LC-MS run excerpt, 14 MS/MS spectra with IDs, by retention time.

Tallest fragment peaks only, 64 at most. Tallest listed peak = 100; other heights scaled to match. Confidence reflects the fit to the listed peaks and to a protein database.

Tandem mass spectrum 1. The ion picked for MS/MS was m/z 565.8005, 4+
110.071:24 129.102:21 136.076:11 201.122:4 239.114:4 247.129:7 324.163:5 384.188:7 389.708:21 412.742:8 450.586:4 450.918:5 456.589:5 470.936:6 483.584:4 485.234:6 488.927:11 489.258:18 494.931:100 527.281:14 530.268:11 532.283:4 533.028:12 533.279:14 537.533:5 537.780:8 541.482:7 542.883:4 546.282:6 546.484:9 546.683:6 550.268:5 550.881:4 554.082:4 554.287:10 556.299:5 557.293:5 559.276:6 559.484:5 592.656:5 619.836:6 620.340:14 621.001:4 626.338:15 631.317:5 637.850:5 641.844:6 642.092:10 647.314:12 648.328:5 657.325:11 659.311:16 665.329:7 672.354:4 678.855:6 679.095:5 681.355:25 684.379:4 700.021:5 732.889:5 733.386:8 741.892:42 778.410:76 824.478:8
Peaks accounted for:
110.071 → immonium H
201.122 → int VT
239.114 → int TH
247.129 → y2
384.188 → y3
389.708 → y7^2
456.589 → b12^3
485.234 → y4
494.931 → b13^3
527.281 → b14^3
530.268 → b5
556.299 → b10^2
592.656 → b16^3
626.338 → b17^3
631.317 → a6
647.314 → int PPVTHD
659.311 → b6
681.355 → y6
684.379 → b12^2
732.889 → b13-H2O^2
733.386 → b13-NH3^2
741.892 → b13^2
778.410 → y7
Rank 1: SRSAQEPARKKQDPPVTHDL, probability 99%
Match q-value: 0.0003

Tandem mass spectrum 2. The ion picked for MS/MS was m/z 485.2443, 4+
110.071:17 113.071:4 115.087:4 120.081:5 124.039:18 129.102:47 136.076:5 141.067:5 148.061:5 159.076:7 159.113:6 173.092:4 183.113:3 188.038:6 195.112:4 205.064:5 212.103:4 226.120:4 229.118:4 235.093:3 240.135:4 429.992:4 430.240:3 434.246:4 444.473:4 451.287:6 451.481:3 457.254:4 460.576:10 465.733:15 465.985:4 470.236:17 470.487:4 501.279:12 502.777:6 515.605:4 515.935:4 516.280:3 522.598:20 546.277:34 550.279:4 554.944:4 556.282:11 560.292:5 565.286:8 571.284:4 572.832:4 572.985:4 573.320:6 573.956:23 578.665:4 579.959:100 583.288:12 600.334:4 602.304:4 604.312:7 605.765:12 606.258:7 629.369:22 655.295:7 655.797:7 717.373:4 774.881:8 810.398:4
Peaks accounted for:
148.061 → y1
235.093 → y2
501.279 → b5
573.320 → b11^2
605.765 → y11^2
629.369 → b6
655.295 → y12^2
655.797 → y12^2 isotope
Rank 1: SRSLGKVGTRCCTKPESE, probability 90%
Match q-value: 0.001

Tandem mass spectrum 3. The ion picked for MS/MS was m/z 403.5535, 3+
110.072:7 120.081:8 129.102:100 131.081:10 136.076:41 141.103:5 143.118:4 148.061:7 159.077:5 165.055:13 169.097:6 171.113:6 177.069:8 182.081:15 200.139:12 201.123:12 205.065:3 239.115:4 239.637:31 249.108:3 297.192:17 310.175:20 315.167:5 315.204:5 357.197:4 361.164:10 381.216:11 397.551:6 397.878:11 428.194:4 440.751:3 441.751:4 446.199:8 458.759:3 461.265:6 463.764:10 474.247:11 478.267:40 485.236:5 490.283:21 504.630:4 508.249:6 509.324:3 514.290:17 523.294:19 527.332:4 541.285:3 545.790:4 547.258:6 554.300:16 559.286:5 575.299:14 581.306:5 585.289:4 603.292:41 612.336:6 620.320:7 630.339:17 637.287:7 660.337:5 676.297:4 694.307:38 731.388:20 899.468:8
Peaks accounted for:
136.076 → immonium Y
141.103 → int PA-CO
169.097 → int PA
177.069 → a2
182.081 → y1
200.139 → int AK
205.065 → b2
239.637 → y4^2
297.192 → int KPA
310.175 → y2
357.197 → b6-H2O^2
361.164 → b3
381.216 → y3
397.551 → prec-H2O^3
397.878 → prec-NH3^3
474.247 → b4
478.267 → y4
514.290 → b9^2
527.332 → int RLEK
545.790 → y9-NH3^2
554.300 → y9^2
575.299 → a5
585.289 → b5-H2O
603.292 → b5
731.388 → b6
899.468 → b8
Rank 1: TCRLEKPAKY, probability 99%
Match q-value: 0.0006

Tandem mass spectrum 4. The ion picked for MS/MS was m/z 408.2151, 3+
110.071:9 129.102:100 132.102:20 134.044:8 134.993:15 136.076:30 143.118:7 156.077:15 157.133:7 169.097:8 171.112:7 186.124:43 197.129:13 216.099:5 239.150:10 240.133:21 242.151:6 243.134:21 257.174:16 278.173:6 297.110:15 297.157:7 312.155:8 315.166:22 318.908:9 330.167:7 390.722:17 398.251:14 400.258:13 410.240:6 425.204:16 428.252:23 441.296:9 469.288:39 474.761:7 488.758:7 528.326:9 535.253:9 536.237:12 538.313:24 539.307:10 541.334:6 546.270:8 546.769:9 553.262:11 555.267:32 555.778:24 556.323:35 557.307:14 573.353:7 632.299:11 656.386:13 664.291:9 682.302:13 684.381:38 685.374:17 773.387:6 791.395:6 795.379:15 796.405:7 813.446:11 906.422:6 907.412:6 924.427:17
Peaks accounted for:
134.044 → y1
136.076 → immonium Y
143.118 → a2
171.112 → b2
297.110 → y2
297.157 → int GKE-H2O
315.166 → int GKE
390.722 → b7-H2O^2
410.240 → b4-H2O
425.204 → y3
428.252 → b4
535.253 → y4-H2O
536.237 → y4-NH3
541.334 → b5
546.270 → y9-H2O^2
546.769 → y9-NH3^2
553.262 → y4
555.267 → y9^2
664.291 → y5-H2O
682.302 → y5
795.379 → y6
906.422 → y7-H2O
907.412 → y7-NH3
924.427 → y7
Rank 1: LGKEIEQKYD, probability 99%
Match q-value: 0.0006

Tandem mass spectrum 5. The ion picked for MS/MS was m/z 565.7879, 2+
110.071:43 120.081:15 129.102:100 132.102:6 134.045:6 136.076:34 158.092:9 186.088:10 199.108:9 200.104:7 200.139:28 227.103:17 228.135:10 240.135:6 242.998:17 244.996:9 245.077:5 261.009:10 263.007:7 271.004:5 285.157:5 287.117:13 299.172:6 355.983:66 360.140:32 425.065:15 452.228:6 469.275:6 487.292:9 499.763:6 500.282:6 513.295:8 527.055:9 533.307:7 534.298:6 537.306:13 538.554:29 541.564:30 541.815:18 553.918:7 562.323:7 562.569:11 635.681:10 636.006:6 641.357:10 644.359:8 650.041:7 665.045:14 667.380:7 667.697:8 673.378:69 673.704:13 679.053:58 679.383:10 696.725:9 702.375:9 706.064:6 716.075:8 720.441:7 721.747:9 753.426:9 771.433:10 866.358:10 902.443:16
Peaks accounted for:
134.045 → y1
158.092 → a2
186.088 → b2
245.077 → y2-H2O
285.157 → b3
360.140 → y3
499.763 → y10-H2O^2
500.282 → b5
753.426 → b8-H2O
771.433 → b8
Rank 1: NAVKSLGTPED, probability 90%
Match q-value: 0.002

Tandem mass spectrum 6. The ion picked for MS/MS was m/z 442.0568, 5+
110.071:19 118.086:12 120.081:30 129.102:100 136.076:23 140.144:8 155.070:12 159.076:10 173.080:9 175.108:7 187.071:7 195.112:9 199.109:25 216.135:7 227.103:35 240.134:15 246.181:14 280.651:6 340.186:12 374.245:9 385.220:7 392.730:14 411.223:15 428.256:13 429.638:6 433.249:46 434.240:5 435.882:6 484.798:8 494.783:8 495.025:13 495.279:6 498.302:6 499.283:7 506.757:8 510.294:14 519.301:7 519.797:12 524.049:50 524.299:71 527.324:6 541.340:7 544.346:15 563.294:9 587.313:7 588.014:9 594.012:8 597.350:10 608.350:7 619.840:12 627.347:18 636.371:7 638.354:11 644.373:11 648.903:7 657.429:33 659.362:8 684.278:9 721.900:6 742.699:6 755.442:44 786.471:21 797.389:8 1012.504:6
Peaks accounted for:
110.071 → immonium H
118.086 → y1
175.108 → y2
411.223 → b4-NH3
484.798 → b9^2
506.757 → y9^2
541.340 → b10^2
563.294 → y10^2
619.840 → y11^2
636.371 → y17^3
1012.504 → y9
Rank 1: LGEKGKNIKIISKIENHEGV, probability 90%
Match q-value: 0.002

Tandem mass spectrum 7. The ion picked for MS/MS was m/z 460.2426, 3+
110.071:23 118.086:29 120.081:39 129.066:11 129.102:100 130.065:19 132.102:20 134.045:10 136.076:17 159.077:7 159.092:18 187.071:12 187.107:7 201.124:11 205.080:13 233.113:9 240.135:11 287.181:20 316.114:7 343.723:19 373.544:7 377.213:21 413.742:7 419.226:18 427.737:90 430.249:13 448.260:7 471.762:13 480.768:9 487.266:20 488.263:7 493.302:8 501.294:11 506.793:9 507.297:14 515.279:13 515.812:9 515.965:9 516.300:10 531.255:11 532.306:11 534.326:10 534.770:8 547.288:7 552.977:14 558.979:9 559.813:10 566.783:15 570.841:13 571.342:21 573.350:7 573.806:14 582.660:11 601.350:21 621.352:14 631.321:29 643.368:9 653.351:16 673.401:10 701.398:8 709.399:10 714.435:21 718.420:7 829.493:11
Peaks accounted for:
118.086 → y1
159.092 → immonium W
233.113 → y2
471.762 → b8-H2O^2
480.768 → b8^2
487.266 → b4
573.806 → b9^2
631.321 → b10^2
673.401 → a6
701.398 → b6
829.493 → b7
Rank 1: SRDKTIKMWDV, probability 99%
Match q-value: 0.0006

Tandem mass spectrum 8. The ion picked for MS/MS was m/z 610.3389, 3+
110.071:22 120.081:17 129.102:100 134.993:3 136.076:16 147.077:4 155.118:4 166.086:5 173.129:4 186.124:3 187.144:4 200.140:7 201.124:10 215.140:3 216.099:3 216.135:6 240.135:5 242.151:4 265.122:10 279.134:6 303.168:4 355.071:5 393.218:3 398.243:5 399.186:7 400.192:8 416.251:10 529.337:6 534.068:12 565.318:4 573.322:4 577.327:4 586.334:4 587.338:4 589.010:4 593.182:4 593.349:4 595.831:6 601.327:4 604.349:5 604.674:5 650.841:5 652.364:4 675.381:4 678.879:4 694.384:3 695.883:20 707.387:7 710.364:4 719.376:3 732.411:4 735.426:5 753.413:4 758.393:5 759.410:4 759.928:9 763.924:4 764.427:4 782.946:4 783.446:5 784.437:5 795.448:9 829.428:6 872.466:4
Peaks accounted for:
120.081 → immonium F
147.077 → a2
201.124 → y2-CH4SO
265.122 → y2
303.168 → b3
393.218 → y3
398.243 → b4-H2O
416.251 → b4
529.337 → b5
589.010 → prec-CH4SO^3
650.841 → y11^2
675.381 → y12-CH4SO^2
707.387 → y12^2
758.393 → y6
763.924 → y13^2
764.427 → y13^2 isotope
782.946 → b14^2
783.446 → b14^2 isotope
829.428 → y7
Rank 1: SSKLISQQKAFFAKM[+15.9949]V, probability 99%
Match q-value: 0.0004

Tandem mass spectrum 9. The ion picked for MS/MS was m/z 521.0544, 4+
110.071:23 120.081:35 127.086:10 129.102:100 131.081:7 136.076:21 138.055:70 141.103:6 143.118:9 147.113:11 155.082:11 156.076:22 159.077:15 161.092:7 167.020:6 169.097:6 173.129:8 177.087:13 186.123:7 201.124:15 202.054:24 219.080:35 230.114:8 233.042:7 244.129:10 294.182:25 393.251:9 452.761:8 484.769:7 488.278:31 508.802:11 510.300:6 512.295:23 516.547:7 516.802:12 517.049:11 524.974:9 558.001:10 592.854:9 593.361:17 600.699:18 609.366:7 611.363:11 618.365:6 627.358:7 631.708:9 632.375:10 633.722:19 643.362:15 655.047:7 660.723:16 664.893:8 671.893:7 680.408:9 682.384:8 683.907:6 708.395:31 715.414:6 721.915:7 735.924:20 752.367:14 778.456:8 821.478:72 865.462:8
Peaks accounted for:
110.071 → immonium H
156.076 → y1
161.092 → a2
512.295 → y4
516.547 → prec-H2O^4
516.802 → prec-NH3^4
517.049 → prec-NH3^4 isotope
593.361 → y5-H2O
611.363 → y5
627.358 → y11^2
631.708 → y17^3
660.723 → y18^3
671.893 → b13^2
683.907 → y12^2
715.414 → b7
735.924 → b14^2
865.462 → y8-H2O
Rank 1: TSSRIGLLTRISGQVVRTH, probability 90%
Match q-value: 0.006

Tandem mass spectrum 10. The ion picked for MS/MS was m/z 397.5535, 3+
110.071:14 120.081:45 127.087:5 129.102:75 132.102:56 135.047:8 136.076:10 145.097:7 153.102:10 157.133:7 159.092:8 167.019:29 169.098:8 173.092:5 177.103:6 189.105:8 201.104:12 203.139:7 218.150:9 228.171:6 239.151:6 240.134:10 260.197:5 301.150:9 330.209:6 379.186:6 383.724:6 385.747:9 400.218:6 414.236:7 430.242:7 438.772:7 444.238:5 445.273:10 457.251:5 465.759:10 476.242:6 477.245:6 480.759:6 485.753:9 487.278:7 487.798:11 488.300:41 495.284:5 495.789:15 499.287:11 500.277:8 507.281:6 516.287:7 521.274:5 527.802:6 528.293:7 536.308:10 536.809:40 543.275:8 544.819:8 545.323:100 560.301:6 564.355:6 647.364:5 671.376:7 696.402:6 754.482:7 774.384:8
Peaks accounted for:
132.102 → y1
169.098 → b2-NH3
203.139 → y2
301.150 → b3
379.186 → b7-NH3^2
414.236 → b4
444.238 → b8^2
485.753 → b9-H2O^2
521.274 → b10-H2O^2
543.275 → b5
671.376 → b6
774.384 → b7
Rank 1: KGDIEKCLTAI, probability 99%
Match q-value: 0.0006

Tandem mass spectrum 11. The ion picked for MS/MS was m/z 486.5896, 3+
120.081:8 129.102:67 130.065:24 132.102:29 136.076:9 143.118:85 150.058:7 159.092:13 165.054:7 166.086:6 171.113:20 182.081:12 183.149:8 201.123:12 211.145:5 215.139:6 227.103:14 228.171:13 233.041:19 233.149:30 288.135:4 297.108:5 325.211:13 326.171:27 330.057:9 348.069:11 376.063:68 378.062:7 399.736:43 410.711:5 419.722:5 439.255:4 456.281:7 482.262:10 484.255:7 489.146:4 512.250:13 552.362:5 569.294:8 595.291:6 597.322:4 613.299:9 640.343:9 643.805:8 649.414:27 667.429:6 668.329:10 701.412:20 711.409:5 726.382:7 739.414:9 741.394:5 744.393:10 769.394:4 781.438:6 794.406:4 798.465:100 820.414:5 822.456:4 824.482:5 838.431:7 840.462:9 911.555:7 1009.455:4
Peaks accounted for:
120.081 → immonium F
136.076 → immonium Y
182.081 → y1
297.108 → y2
410.711 → b7-H2O^2
419.722 → b7^2
569.294 → b4
820.414 → b7-H2O
838.431 → b7
Rank 1: RQHFPATPLLDY, probability 90%
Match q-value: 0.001

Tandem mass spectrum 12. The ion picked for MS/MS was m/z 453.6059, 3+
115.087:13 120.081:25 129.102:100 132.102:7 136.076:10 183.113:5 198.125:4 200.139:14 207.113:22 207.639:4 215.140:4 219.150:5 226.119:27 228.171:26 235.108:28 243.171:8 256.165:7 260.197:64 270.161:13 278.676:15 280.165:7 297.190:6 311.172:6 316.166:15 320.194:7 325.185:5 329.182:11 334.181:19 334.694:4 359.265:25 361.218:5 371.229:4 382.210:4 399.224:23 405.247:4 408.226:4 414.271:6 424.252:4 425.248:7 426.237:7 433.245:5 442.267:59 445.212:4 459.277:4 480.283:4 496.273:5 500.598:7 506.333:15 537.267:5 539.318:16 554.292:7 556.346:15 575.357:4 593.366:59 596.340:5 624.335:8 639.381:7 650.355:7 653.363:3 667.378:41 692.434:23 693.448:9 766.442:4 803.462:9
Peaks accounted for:
120.081 → immonium F
132.102 → y1
183.113 → b2-NH3
198.125 → int PQ-CO
200.139 → b2
207.113 → int SF-CO
226.119 → int PQ
228.171 → int VK
235.108 → int SF
243.171 → y2-NH3
260.197 → y2
270.161 → b5^2
311.172 → b3-H2O
325.185 → b6-H2O^2
329.182 → b3
359.265 → y3
371.229 → int KEL
414.271 → a4
424.252 → b4-H2O
433.245 → int VSFV
442.267 → b4
459.277 → y8^2
506.333 → y4
539.318 → b5
575.357 → y5-H2O
593.366 → y5
639.381 → a6
650.355 → b6-NH3
667.378 → b6
692.434 → y6
766.442 → b7
803.462 → y7-NH3
Rank 1: AKELPQVSFVKL, probability 99%
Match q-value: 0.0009

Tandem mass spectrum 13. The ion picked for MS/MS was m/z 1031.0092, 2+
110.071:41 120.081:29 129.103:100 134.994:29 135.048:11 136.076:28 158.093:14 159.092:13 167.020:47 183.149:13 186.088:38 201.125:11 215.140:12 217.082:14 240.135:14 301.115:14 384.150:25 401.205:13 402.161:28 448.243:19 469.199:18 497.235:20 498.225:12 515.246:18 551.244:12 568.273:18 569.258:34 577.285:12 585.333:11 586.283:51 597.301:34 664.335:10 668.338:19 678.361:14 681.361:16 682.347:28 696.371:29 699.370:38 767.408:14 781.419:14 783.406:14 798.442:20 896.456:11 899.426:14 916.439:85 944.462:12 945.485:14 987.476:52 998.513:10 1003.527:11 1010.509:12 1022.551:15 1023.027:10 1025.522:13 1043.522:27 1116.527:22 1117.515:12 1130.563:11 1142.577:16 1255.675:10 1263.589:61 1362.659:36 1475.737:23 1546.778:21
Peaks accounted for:
120.081 → immonium F
158.093 → a2
186.088 → b2
215.140 → int TL
217.082 → int DT
301.115 → b3
384.150 → b4-H2O
401.205 → int ADTL
402.161 → b4
448.243 → y4
497.235 → b5-H2O
498.225 → b5-NH3
515.246 → b5
568.273 → b6-H2O
569.258 → b6-NH3
577.285 → y5
586.283 → b6
597.301 → int PNQEK
681.361 → b7-H2O
682.347 → b7-NH3
696.371 → int PNQEKV
699.370 → b7
781.419 → b8-NH3
798.442 → b8
916.439 → y8
987.476 → y9
1116.527 → y10
1263.589 → y11
1362.659 → y12
1475.737 → y13
1546.778 → y14
Rank 1: NADTLALVFEAPNQEKVSD, probability 99%
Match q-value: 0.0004

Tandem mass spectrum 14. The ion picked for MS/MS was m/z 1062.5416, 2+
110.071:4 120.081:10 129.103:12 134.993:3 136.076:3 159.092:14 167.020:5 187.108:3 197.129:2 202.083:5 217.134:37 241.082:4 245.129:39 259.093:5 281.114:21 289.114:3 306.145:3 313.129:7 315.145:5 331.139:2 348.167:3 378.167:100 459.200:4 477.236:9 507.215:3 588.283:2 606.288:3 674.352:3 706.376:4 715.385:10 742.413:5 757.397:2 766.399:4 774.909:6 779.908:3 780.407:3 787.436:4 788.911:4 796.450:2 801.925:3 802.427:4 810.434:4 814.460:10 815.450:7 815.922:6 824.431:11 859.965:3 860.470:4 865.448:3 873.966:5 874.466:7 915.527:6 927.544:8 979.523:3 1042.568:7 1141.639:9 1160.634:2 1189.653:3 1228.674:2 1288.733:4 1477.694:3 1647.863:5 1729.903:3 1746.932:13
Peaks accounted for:
120.081 → immonium F
159.092 → immonium W
187.108 → int VS
197.129 → int VP
202.083 → int SN
217.134 → int PF-CO
245.129 → int PF
281.114 → y2
289.114 → int SNS
306.145 → int SFA
313.129 → b3-H2O
315.145 → int WQ
331.139 → b3
378.167 → y3
459.200 → b4
477.236 → y4
706.376 → b13-H2O^2
715.385 → b6
779.908 → b14-H2O^2
780.407 → b14-H2O^2 isotope
788.911 → b14^2
796.450 → b7-H2O
814.460 → b7
815.922 → b15-NH3^2
824.431 → b15^2
865.448 → b16-NH3^2
873.966 → b16^2
874.466 → b16^2 isotope
927.544 → b8
1042.568 → b9
1141.639 → b10
1228.674 → b11
1647.863 → b15
1729.903 → b16-NH3
1746.932 → b16
Rank 1: GSWQKKVLDVSNSFAVPFD, probability 99%
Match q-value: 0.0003

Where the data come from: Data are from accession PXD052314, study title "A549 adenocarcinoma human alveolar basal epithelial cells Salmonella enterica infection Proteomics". Species listed for the study: Escherichia coli and Homo sapiens. Experimental condition: strain: A549; material: cells. The peptides were measured without protease digestion. The instrument was Orbitrap Exploris 480, and the fragmentation method was HCD.